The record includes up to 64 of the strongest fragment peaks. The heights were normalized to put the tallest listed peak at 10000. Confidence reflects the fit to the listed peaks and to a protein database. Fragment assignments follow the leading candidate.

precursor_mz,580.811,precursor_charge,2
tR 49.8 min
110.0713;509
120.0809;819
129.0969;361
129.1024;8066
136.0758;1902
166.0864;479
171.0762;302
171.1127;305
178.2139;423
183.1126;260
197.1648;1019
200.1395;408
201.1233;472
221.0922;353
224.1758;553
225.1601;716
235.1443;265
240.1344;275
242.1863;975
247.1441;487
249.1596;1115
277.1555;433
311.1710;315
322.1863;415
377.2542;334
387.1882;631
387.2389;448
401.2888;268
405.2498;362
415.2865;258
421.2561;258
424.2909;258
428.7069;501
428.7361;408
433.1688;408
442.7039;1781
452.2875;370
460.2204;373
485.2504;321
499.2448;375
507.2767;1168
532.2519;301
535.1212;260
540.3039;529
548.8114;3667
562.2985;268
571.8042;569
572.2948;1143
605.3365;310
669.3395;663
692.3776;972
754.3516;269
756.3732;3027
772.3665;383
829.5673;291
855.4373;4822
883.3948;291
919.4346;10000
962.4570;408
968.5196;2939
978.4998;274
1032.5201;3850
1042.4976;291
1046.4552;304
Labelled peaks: immonium F = 120.08; immonium Y = 136.08; y1 = 166.09; b2-H2O = 224.18; b2-NH3 = 225.16; b2 = 242.19; int LY-CO = 249.16; int LY = 277.16; y2 = 322.19; a3 = 377.25; b3-H2O = 387.24; b3 = 405.25; y3 = 421.26; y7²⁺ = 460.22; prec-CH4SO²⁺ = 548.81; prec-H2O²⁺ = 571.80; prec-NH3²⁺ = 572.29; y5-CH4SO = 605.34; y5 = 669.34; y6-CH4SO = 692.38; y6 = 756.37; y7-CH4SO = 855.44; y7 = 919.43; y8-CH4SO = 968.52; b8-NH3 = 978.50; y8 = 1032.52
Matches:
1. KLYSTM[+15.9949]VRF, near certain, 99%
Bond coverage: 7 of 8
Protein: AT-rich interactive domain-containing protein 1A (ARID1A, O14497)
Observed mass: 1159.607 Da
Order not fixed by the main ion series: T5-M6

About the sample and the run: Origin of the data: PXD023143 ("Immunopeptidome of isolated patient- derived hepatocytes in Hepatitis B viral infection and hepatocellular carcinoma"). The material is from Homo sapiens. Experimental condition: extract: HLA-I bound peptides (immunoprecipitation). Peptides analyzed as is, no protease digest. Peptides were fragmented with HCD and the spectra were recorded on Orbitrap Fusion Lumos.